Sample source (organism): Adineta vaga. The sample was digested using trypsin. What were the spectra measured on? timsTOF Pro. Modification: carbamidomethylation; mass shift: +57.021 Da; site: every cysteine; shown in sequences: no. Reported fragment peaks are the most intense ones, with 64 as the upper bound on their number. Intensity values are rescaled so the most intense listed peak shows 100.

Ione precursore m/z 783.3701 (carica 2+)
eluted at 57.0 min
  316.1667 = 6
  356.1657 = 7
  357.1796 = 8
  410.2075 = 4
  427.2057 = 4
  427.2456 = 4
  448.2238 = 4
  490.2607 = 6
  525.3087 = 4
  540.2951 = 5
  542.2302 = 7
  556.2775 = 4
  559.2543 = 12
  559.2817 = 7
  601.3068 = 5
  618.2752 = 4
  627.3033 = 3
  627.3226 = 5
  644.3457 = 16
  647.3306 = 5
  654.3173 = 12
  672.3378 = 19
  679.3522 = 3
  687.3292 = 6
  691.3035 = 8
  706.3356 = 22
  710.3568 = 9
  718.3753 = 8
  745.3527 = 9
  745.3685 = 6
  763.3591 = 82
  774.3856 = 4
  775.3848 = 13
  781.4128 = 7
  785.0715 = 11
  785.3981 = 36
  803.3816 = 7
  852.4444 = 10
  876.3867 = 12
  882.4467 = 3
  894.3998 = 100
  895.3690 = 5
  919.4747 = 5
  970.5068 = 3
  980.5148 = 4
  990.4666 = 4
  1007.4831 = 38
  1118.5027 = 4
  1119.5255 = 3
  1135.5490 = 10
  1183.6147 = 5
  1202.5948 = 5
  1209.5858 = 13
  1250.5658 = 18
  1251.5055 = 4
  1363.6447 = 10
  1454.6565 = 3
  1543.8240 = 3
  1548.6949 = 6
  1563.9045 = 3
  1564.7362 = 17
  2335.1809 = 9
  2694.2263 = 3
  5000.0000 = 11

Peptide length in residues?
Number of residues: 15.

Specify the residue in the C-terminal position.
Lysine, i.e. K.

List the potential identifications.
AMLDQLMGSDNGVSK
Estimated probability: 0.99

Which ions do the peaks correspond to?
316.1667  b3
357.1796  int(LDQ)
542.2302  b5-NH3
559.2543  b5
644.3457  a6
672.3378  b6
706.3356  y7
745.3527  y8-H2O
763.3591  y8
775.3848  a7
803.3816  b7
876.3867  y9-H2O
894.3998  y9
990.4666  y10-NH3
1007.4831  y10
1118.5027  y11-NH3
1135.5490  y11
1250.5658  y12
1363.6447  y13